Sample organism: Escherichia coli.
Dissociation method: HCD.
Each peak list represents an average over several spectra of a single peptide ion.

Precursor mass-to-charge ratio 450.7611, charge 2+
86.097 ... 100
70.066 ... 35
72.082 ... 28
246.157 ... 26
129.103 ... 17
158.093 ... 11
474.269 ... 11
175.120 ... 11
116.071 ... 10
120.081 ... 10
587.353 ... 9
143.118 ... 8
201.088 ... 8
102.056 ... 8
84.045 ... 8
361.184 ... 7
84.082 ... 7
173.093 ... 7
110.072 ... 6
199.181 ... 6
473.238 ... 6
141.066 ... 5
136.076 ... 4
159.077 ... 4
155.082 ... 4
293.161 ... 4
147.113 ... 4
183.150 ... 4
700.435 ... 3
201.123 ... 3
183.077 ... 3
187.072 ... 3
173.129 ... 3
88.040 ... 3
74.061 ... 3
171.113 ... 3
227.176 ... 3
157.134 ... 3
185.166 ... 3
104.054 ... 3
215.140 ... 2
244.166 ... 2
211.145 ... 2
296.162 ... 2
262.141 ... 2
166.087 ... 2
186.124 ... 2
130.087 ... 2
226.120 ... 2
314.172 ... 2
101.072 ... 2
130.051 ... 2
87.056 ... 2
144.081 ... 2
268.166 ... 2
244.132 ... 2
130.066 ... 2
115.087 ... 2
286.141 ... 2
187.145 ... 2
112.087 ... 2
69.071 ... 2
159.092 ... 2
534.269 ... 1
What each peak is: 84.045: imm(E-H2O), 86.097: imm(L/I), 88.040: imm(D), 102.056: a1, 112.087: imm(R-NH3), 158.093: y1-NH3, 159.077: int DA-CO, 173.093: a2, 175.120: y1, 183.077: b2-H2O, 187.072: int DA, 199.181: int LL-CO, 201.088: b2, 227.176: int LL, 246.157: y2, 296.162: b3-H2O, 314.172: b3, 361.184: y3, 474.269: y4, 587.353: y5, 700.435: y6
Top hit: EALLLDAR
Confidence: 99%
Elemental formula: C39H69N11O13
Monoisotopic mass: 899.5076 Da
Residues whose order the peaks leave open: E1-A2